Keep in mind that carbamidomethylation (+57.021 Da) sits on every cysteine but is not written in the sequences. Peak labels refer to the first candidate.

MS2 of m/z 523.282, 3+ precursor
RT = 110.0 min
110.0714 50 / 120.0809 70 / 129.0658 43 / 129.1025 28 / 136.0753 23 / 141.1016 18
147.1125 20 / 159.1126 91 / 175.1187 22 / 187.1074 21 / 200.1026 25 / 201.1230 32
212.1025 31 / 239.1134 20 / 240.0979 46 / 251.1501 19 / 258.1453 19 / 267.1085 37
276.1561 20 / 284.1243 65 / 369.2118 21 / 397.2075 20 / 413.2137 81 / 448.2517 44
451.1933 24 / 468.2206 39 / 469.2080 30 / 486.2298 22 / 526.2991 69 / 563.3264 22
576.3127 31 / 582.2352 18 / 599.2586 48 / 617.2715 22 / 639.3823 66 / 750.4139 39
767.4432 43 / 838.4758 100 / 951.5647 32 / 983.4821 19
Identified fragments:
147.1125	y1
276.1561	y2
413.2137	y3
526.2991	y4
639.3823	y5
767.4432	y6
838.4758	y7
951.5647	y8
486.2298	b4
617.2715	b5
129.1025	y1-H2O
258.1453	y2-H2O
750.4139	y6-NH3
239.1134	b2-H2O
240.0979	b2-NH3
468.2206	b4-H2O
469.2080	b4-NH3
599.2586	b5-H2O
200.1026	internal AQ
251.1501	internal LH
267.1085	internal HE
110.0714	immonium H
Hits:
1) QQQTMIAQLLHEK - very high, 99%
Modified residues: none
Calculated mass: 1566.8188 Da
Matched intensity: 59%
Bonds covered: 9 of 12
Protein match: Fibrinogen-like protein 1 (Fgl1, Q71KU9)
Organism: Mus musculus
Measured neutral mass: 1566.824 Da
Stretches of unproven order: Q1-T4

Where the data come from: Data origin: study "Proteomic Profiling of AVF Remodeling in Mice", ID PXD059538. The biological source of the sample is Mus musculus. The sample: material: inferior vena cava tissue; time: postoperative day 7. Proteins were digested with trypsin. Run on Q Exactive HF.